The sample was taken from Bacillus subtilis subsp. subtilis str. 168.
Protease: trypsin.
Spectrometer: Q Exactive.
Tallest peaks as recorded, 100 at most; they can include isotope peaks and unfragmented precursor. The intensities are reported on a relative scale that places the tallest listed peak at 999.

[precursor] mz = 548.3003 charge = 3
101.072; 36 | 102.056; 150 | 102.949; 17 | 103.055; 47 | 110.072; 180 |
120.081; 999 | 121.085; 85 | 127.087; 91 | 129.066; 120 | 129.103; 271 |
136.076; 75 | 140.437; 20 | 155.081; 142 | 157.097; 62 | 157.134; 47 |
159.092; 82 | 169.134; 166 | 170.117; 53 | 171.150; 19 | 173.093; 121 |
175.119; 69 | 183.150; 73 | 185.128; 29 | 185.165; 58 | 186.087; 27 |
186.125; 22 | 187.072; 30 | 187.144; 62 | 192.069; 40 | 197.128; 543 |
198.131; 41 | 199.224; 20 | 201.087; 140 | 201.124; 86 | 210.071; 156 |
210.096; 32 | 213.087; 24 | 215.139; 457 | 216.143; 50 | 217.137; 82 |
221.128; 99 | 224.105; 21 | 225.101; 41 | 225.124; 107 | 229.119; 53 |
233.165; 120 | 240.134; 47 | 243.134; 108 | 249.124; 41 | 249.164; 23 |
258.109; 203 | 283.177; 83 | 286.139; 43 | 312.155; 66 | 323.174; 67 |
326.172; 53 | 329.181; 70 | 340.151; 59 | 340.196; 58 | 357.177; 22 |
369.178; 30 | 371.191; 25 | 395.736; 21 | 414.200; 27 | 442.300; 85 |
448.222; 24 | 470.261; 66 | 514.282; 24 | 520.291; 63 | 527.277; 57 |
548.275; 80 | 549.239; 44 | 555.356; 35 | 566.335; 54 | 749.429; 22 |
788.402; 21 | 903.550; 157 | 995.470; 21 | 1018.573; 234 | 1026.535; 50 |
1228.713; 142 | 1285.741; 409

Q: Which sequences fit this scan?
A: EIDGPIDIVNVFRR
How sure: 99%
Next best: nothing close

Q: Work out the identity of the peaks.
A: 175.119 y1+, 395.736 y6++, 903.550 y7+, 1018.573 y8+, 566.335 y9++, 1228.713 y10+, 1285.741 y11+, 243.134 b2+, 225.124 b2-H2O+, 340.151 b3-H2O+, 102.056 a1+, 215.139 a2+, 286.139 int(IDG), 326.172 int(PID), 120.081 imm F, 121.085 imm F isotope, 216.143 a2+ isotope